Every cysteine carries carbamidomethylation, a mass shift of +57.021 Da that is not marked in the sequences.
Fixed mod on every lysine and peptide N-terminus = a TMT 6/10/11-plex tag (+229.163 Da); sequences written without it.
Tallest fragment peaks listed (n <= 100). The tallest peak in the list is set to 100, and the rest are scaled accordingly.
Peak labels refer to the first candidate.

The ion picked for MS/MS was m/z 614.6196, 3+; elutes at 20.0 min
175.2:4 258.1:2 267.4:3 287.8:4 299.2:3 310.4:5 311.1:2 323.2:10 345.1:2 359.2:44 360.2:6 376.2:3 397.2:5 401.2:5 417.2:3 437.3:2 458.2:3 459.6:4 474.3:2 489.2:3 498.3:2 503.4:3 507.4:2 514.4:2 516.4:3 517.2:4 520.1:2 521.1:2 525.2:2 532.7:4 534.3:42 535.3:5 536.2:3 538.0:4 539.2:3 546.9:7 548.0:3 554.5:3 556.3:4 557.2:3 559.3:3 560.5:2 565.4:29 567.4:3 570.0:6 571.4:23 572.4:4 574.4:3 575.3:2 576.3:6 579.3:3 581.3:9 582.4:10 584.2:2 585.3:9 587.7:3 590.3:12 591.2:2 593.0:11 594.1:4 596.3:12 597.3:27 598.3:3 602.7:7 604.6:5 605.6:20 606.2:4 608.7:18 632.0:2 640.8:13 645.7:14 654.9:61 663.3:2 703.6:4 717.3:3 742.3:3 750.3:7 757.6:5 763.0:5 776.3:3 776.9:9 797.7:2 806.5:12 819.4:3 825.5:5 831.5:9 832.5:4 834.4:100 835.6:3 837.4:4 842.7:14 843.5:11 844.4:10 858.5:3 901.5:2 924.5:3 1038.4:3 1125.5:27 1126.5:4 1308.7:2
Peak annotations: y1 = 175.2, y3 = 437.3, y4 = 534.3, y5 = 663.3, y6 = 750.3, y7 = 837.4, y8 = 924.5, y10 = 1038.4, y11 = 1125.5, y14^2 = 742.3, b1 = 359.2, b4 = 717.3, b10^2 = 590.3, b11 = 1308.7, b11^2 = 654.9, b13^2 = 776.9, b14^2 = 834.4, b2-17 = 498.3, b3-17 = 585.3, b10-18^2 = 581.3, a3 = 574.4, parent-18^3 = 608.7, b1 13C = 360.2, y4 13C = 535.3, y11 13C = 1126.5
Top candidate: ERSDSGGSSSEPFDR, very high, 99%
Chemical formula: C71[13C]4H117N22[15N]O31
Calculated monoisotopic mass: 1840.8390 Da
Precursor mass error: -1.1 ppm
Cleavages seen: 11 of 14
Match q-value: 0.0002
Order not shown by the fragments: R2-D4

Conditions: The analysed material came from Homo sapiens. Experimental condition: fraction: 2. Protease for the digest: trypsin. For these measurements the instrument was Orbitrap Fusion Lumos and fragmentation was done by CID. Fragment masses are of low resolution, good to about 0.5 m/z.